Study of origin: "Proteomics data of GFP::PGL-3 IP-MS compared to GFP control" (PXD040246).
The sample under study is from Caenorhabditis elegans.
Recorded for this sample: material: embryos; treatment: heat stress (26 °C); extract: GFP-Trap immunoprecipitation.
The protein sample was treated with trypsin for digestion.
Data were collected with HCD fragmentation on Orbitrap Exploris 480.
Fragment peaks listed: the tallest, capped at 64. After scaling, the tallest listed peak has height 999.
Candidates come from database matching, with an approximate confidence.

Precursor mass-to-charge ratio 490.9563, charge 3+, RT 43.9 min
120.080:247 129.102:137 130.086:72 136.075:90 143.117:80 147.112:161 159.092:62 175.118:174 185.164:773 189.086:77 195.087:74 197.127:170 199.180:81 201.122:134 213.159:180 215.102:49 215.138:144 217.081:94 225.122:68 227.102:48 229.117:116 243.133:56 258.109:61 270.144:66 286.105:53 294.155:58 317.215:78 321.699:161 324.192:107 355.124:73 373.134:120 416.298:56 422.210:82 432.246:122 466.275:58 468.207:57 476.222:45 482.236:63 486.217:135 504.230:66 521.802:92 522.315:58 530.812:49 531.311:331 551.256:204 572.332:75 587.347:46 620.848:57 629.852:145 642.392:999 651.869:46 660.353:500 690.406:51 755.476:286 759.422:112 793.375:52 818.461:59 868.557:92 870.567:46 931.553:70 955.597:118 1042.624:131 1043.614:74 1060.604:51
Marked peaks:
y1+: 175.118
a2+: 185.164
b2+: 213.159
y5++: 321.699
y3+: 416.298
y11-H2O++: 620.848
y11++: 629.852
y5+: 642.392
y6+: 755.476
y7+: 868.557
y8+: 955.597
y9+: 1042.624
Proposed sequence: LVDTSSLLPELKR, probability 99%
Error: +1.2 ppm
Intensity explained: 38%
Bond coverage: 8 of 12
Protein: tRNA (cytosine(34)-C(5))-methyltransferase (nsun-2, Q9BL15)
Protein positions: 334-346
Protein's organism: Caenorhabditis elegans